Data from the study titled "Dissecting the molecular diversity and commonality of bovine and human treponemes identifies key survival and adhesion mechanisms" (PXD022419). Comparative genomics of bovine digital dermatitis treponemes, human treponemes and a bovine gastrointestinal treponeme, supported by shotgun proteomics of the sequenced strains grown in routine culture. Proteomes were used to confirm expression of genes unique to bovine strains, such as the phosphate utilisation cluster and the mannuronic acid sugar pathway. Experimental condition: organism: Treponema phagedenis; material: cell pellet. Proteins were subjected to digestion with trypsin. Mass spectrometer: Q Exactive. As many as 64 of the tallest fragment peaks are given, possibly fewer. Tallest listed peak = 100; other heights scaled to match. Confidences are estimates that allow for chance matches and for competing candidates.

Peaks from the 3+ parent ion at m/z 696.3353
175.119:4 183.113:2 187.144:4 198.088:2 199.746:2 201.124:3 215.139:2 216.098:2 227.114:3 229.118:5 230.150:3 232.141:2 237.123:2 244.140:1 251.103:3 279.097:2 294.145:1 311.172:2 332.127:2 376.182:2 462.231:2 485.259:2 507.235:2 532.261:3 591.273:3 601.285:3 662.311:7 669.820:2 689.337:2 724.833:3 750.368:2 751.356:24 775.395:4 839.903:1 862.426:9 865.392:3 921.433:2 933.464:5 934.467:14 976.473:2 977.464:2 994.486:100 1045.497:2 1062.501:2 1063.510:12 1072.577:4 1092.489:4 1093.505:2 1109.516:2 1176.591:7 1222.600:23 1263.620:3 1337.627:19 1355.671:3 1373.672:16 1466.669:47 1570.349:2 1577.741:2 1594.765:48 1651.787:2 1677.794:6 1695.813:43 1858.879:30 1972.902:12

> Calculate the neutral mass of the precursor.
2085.984 Da, the result of (m/z minus 1.00728) times 3.

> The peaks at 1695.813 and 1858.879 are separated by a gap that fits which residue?
The interval measures 163.066 and matches tyrosine (Y), residue mass 163.063.

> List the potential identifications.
{"LDYTKEDIDSRPFSNMR": 0.99}

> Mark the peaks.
{"175.119": "y1+", "201.124": "a2+", "229.118": "b2+", "230.150": "int(TK)", "244.140": "int(SR)", "251.103": "int(DY-CO)", "279.097": "int(DY)", "376.182": "y6++", "507.235": "y4+", "724.833": "y12-H2O++", "750.368": "b6+", "751.356": "y6+", "839.903": "y14-NH3++", "865.392": "b7+", "921.433": "y15-NH3++", "976.473": "y8-H2O+", "977.464": "y8-NH3+", "994.486": "y8+", "1092.489": "y9-NH3+", "1093.505": "b9+", "1109.516": "y9+", "1222.600": "y10+", "1337.627": "y11+", "1466.669": "y12+", "1577.741": "y13-NH3+", "1594.765": "y13+", "1677.794": "y14-H2O+", "1695.813": "y14+", "1858.879": "y15+"}
Apparently also in the isolation window: QSLEASLAETEGR [z=2] - b2+ 216.098, y2+ 232.141, y4+ 462.231, y5+ 591.273, y6+ 662.311, y7+ 775.395, y8+ 862.426, y9+ 933.464, y10+ 1062.501